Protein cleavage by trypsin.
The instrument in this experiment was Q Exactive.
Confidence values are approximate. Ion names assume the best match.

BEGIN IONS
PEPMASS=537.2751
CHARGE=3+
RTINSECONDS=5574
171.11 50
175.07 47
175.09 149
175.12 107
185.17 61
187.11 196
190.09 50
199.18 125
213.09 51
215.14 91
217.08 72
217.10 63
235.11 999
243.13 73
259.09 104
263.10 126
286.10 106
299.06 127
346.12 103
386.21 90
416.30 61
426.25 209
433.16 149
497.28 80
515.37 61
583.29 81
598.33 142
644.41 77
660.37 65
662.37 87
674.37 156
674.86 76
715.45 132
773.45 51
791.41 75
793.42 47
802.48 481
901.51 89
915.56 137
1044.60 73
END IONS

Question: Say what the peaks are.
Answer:
| m/z | ion |
|---|---|
| 416.30 | y3 |
| 515.37 | y4 |
| 644.41 | y5 |
| 715.45 | y6 |
| 802.48 | y7 |
| 915.56 | y8 |
| 1044.60 | y9 |
| 263.10 | b2 |
| 235.11 | a2 |
| 175.07 | int. SS |
| 215.14 | int. EI-CO |
| 217.08 | int. SE |
| 243.13 | int. EI |
| 259.09 | int. EE |
| 346.12 | int. SEE |
| 433.16 | int. SSEE |

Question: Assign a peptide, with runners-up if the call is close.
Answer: DFSSEEISAEVLRK
Est. probability: 99%
Lower-ranked matches: none found